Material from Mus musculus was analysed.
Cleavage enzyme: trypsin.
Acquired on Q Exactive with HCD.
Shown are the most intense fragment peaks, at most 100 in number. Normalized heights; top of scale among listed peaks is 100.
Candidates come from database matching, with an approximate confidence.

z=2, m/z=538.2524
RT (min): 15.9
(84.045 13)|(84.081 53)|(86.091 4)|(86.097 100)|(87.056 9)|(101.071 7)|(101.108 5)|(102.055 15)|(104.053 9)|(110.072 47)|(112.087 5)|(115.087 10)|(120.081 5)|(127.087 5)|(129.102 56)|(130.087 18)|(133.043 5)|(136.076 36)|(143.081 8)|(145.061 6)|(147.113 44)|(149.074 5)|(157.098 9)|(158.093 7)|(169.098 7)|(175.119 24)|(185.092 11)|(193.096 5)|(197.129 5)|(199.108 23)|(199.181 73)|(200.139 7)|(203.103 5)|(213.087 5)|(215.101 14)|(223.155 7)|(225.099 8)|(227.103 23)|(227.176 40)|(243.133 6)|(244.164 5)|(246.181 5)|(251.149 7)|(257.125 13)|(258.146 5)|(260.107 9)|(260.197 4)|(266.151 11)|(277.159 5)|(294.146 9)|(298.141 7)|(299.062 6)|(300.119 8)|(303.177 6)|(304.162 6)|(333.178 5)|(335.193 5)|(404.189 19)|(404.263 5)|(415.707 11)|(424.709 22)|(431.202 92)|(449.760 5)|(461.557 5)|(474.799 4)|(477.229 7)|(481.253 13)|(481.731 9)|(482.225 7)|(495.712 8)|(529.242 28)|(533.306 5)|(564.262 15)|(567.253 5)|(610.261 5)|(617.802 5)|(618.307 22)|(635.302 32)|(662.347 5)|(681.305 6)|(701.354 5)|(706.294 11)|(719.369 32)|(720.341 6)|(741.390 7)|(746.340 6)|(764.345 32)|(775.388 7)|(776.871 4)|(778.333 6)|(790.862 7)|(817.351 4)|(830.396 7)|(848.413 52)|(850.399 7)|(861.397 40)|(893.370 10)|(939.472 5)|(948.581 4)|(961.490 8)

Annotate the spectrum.
| m/z | ion |
|---|---|
| 84.045 | Imm-E-H2O |
| 84.081 | Imm-K-NH3 |
| 101.108 | Imm-K |
| 102.055 | Imm-E |
| 129.102 | y1-H2O |
| 130.087 | y1-NH3 |
| 147.113 | y1 |
| 215.101 | b2 |
| 258.146 | y2-H2O |
| 294.146 | b3-H2O |
| 298.141 | int. PEA |
| 333.178 | y3 |
| 431.202 | y9++ |
| 477.229 | y5 |
| 481.731 | y10++ |
| 529.242 | precursor-H2O++ |
| 564.262 | y6 |
| 635.302 | y7 |
| 746.340 | y8-H2O |
| 764.345 | y8 |
| 861.397 | y9 |

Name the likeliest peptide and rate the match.
[Acetyl]-ATPEASGSGEK 99%

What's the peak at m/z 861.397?
What appears at m/z 861.397 is y9, namely the last 9 residues (PEASGSGEK), charge 1+.

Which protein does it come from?
Cytochrome b5 type B (Cyb5b, Q9CQX2), residues 2 to 12.

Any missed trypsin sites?
No, none.

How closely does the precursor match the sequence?
Using the theoretical m/z of 538.2487, one obtains an error of +6.8 ppm.